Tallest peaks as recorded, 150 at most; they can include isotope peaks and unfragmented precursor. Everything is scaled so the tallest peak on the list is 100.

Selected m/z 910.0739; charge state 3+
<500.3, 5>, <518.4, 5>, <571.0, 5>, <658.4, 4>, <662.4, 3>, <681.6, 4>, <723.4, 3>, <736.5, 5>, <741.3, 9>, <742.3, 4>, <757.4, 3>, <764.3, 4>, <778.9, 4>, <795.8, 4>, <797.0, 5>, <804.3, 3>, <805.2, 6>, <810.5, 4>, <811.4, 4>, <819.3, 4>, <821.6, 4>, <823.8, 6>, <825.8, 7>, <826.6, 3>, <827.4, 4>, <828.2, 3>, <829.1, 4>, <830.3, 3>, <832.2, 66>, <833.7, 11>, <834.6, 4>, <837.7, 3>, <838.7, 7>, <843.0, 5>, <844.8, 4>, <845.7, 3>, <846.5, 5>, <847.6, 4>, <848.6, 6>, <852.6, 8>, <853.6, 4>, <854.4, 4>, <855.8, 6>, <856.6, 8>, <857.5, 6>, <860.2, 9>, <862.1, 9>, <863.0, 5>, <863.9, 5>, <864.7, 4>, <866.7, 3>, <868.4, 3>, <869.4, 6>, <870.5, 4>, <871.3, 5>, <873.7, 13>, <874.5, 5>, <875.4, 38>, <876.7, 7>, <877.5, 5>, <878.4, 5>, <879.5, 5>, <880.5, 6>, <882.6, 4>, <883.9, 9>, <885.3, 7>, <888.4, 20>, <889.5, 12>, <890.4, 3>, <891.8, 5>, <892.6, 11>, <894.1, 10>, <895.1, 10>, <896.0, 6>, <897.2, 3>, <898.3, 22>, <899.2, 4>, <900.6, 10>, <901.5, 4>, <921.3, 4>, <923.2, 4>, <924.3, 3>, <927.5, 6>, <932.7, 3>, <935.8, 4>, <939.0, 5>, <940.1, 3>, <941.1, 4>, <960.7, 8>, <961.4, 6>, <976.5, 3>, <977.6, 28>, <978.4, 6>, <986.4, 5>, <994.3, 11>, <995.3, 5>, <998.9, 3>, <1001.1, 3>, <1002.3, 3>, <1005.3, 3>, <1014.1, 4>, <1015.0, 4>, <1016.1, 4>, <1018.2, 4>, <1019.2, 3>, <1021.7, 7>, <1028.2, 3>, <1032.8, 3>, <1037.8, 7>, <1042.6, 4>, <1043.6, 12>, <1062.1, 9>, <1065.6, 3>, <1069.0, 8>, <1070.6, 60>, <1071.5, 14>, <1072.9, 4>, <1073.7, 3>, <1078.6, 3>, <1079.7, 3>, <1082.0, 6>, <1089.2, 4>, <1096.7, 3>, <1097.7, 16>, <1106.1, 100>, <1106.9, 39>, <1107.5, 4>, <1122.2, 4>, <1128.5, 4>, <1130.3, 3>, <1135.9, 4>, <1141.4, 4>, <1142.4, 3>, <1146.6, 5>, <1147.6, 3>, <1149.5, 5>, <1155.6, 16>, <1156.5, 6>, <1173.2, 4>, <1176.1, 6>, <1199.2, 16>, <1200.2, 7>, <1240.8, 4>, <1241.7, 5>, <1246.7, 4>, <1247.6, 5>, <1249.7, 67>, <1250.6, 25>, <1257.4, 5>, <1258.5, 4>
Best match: MVTSVAWTEDHPVC(+57.02)NLFSC(+57.02)GFDR (prob. 99%)
Molecular formula: C118H174N32O37S3 | Monoisotopic mass: 2727.1880 Da | Precursor error: +4.4 ppm | Share of listed intensity explained: 29% | Bonds covered: 8 of 22 | Measured neutral mass: 2727.200 Da
Peak assignments:
1106.1 → y18(2+)
1249.7 → y21(2+)
1070.6 → y17(2+)
977.6 → y16(2+)
888.4 → y7
1155.6 → y19(2+)
1199.2 → y20(2+)
889.5 → y7 isotope
994.3 → b17(2+)
833.7 → y21(3+)
741.3 → y6
742.3 → y6 isotope

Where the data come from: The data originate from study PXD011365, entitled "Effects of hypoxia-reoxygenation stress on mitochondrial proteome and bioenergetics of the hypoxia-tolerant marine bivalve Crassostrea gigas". The sample material stems from Magallana gigas. Experimental condition: material: gill mitochondria; extract: phosphoprotein-enriched mitochondrial proteins. The digestion used trypsin. The fragment scans are low resolution (about ±0.5 m/z).